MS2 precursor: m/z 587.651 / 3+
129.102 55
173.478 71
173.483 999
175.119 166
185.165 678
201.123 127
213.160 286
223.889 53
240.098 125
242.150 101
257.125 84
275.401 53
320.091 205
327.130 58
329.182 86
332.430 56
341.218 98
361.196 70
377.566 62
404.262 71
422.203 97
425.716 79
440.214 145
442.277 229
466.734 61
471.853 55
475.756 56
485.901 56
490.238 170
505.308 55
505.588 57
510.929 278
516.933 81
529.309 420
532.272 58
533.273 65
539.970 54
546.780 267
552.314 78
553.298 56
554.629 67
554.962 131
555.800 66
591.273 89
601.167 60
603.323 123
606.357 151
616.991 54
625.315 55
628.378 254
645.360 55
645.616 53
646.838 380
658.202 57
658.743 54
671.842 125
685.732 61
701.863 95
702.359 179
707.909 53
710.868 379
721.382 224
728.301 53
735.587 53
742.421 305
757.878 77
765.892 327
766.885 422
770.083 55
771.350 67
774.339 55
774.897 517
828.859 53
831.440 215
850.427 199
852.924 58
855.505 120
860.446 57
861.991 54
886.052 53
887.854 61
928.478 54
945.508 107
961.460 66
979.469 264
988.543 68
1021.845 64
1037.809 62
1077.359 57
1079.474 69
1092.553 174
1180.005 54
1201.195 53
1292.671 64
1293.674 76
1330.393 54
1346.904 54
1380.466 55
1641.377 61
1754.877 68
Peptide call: VLQQSLLEEDTTTKR
Estimated confidence: almost certain
Lower-ranked matches: none
Calculated mass: 1759.9316 Da
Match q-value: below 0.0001
Protein: Lon N-terminal domain-containing protein (CHLRE_02g141550v5, A0A2K3E436)
Residues: 171-185
Measured neutral mass: 1759.931 Da
Peak identities: y1 +R = 175.12 | y3 +TK = 404.26 | y4 +T = 505.31 | y5 +T = 606.36 | y6 +D = 721.38 | y6²⁺ = 361.20 | y7 +E = 850.43 | y7²⁺ = 425.72 | y8 +E = 979.47 | y8²⁺ = 490.24 | y9 +L = 1092.55 | y9²⁺ = 546.78 | y10²⁺ +L = 603.32 | y11 +S = 1292.67 | y11²⁺ = 646.84 | y12²⁺ +Q = 710.87 | y13²⁺ +Q = 774.90 | y13³⁺ = 516.93 | y14²⁺ +L = 831.44 | y14³⁺ = 554.63 | b2 +VL = 213.16 | b3 +Q = 341.22 | y8-H2O = 961.46 | y12-H2O²⁺ = 701.86 | y12-NH3²⁺ = 702.36 | y13-H2O²⁺ = 765.89 | a2 = 185.17 | int. SL = 201.12 | int. LQ = 242.15 | int. QQ = 257.13 | int. QSL = 329.18 | y14³⁺ isotope = 554.96 | y11 isotope = 1293.67

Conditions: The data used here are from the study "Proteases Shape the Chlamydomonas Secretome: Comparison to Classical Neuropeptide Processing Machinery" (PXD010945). Origin (species): Chlamydomonas reinhardtii. The sample: material: soluble secretome of mating gametes; extract: SDS-PAGE gel slice, tryptic digest. Digestion: trypsin. Fragmentation: HCD; instrument: Orbitrap Fusion.